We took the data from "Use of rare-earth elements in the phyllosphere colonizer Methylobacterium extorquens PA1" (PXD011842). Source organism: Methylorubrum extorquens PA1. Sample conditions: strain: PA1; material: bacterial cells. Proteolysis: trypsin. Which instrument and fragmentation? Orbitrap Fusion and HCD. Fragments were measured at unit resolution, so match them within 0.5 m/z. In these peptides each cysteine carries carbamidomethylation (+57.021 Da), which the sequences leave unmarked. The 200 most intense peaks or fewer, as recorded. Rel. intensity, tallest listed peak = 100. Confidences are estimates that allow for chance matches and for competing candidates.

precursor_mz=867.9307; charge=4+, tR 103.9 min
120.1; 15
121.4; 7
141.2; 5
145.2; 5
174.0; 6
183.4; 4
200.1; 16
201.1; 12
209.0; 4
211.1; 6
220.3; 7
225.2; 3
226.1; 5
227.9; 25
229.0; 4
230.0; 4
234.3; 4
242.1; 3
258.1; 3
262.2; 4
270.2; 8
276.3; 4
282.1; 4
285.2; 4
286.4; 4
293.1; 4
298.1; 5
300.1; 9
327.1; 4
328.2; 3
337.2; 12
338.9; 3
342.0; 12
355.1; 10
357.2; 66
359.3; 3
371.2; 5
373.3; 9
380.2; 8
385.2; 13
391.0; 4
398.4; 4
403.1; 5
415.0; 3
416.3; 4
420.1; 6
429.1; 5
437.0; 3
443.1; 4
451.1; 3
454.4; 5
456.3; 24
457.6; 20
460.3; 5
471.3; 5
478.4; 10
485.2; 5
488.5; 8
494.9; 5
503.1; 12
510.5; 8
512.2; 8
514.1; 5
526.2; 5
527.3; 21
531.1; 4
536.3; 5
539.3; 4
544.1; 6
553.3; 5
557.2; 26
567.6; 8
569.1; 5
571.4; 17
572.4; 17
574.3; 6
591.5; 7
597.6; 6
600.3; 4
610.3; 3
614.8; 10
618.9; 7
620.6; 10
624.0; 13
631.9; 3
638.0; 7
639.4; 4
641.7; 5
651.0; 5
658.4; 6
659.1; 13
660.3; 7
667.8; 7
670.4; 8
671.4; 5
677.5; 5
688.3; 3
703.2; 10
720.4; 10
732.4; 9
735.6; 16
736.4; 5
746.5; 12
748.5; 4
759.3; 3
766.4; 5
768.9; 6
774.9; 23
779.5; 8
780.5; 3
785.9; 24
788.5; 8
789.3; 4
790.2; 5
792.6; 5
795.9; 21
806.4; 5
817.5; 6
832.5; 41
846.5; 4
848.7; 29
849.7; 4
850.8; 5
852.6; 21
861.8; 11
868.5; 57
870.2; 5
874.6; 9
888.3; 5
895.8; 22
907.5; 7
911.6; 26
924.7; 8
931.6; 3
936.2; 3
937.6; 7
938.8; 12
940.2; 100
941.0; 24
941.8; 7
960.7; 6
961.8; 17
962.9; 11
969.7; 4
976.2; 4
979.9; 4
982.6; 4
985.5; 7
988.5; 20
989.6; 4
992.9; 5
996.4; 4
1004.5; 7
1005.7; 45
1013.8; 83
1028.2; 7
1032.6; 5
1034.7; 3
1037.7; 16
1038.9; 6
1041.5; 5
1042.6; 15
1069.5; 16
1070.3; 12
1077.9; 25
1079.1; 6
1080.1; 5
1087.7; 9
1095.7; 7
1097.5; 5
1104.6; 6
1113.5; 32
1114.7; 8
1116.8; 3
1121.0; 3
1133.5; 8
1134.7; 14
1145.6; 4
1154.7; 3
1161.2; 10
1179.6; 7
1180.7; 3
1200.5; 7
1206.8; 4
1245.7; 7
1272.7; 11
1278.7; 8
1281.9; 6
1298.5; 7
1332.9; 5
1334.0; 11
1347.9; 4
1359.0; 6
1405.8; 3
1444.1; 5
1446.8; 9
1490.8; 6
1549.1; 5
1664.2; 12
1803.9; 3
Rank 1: [+43.0058]-ALEVAEEKEAMAQFGSADSGASLGDILGAAFNKK (very likely, 85%); alternatively anything else (long shot, 15%)
Formula: C149H238N40O53S
Precursor error: +1.7 ppm
Intensity explained: 37%
Ion assignments: 120.1 (imm. F), 200.1 (a2+), 357.2 (b3+), 456.3 (b4+), 457.6 (b8++), 527.3 (b5+), 536.3 (y4+), 557.2 (b10++), 624.0 (y12++), 703.2 (y14++), 735.6 (y7+), 736.4 (y7+ isotope), 774.9 (y16++), 795.9 (b14++), 832.5 (y17++), 848.7 (y8+), 849.7 (y8+ isotope), 895.8 (y27+++), 911.6 (y19++), 938.8 (y28+++), 940.2 (y20++), 961.8 (y9+), 962.9 (y9+ isotope), 1013.8 (y21++), 1042.6 (b9+), 1077.9 (y22++), 1113.5 (b10+ or y23++), 1133.5 (y11+), 1278.7 (y26++), 1334.0 (y13+ or y27-H2O++)